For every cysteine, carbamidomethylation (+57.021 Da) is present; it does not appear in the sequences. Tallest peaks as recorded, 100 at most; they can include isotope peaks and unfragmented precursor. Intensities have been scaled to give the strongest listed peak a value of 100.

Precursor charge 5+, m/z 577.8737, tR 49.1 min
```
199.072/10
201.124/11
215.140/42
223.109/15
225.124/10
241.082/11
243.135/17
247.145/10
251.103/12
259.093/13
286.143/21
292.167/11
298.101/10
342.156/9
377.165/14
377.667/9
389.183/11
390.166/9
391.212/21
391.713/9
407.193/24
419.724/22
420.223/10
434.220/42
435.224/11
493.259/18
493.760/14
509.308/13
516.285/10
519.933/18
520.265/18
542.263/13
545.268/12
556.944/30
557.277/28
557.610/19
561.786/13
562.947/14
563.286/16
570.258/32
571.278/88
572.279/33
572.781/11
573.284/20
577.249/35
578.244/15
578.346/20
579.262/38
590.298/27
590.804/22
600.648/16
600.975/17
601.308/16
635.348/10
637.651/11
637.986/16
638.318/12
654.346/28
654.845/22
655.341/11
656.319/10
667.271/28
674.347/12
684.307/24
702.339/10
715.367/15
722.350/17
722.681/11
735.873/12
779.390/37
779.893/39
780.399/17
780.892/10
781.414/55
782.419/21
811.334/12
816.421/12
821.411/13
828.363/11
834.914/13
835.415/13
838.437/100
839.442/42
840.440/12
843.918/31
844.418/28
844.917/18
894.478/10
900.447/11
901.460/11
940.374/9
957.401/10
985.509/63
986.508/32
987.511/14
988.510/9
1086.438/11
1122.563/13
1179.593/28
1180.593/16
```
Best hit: KYDYNSGEELESYKGHFGPIHCVR
Match confidence: almost certain, 99%
Modified residues: only the fixed ones
Calculated mass: 2884.3239 Da
Explained intensity: 76%
Protein match: Serine-threonine kinase receptor-associated protein (STRAP, Q9Y3F4)
Assigned peaks: int EL-CO 215.140; int SY-CO 223.109; int EL-H2O 225.124; int EE-H2O 241.082; int EL 243.135; int SY 251.103; int EE 259.093; y4++ 286.143; b2+ 292.167; int GHF 342.156; b6-H2O++ 377.165; b6-H2O++ iso1 377.667; b3-H2O+ 389.183; b3-NH3+ 390.166; y6++ 391.212; y6++ iso1 391.713; b3+ 407.193; y7++ 419.724; y7++ iso1 420.223; y3+ 434.220; y3+ iso1 435.224; y8++ 493.259; y8++ iso1 493.760; y13+++ 519.933; y13+++ iso1 520.265; a4+ 542.263; y9++ 561.786; y14+++ 562.947; y14+++ iso1 563.286; b4+ 570.258; y4+ 571.278; y4+ iso1 572.279; y4+ iso2 573.284; y10++ 590.298; y10++ iso1 590.804; y15+++ 600.648; y11++ 654.346; y11++ iso1 654.845; y11++ iso2 655.341; b5-NH3+ 667.271; b5+ 684.307; y12++ 735.873; y13++ 779.390; y13++ iso1 779.893; y13++ iso2 780.399; y6+ 781.414; y6+ iso1 782.419; b7-NH3+ 811.334; y7-NH3+ 821.411; b7+ 828.363; y14-H2O++ 834.914; y14-H2O++ iso1 835.415; y7+ 838.437; y7+ iso1 839.442; y7+ iso2 840.440; y14++ 843.918; y14++ iso1 844.418; y14++ iso2 844.917; y15++ 900.447; b8-NH3+ 940.374; b8+ 957.401; y8+ 985.509; y8+ iso1 986.508; y8+ iso2 987.511; y8+ iso3 988.510; b9+ 1086.438; y9+ 1122.563; y10+ 1179.593; y10+ iso1 1180.593

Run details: Species sampled: Homo sapiens. Experimental condition: material: cultured colon cancer cells; method: Q Exactive LC-MS/MS. Fragment ions were generated by HCD.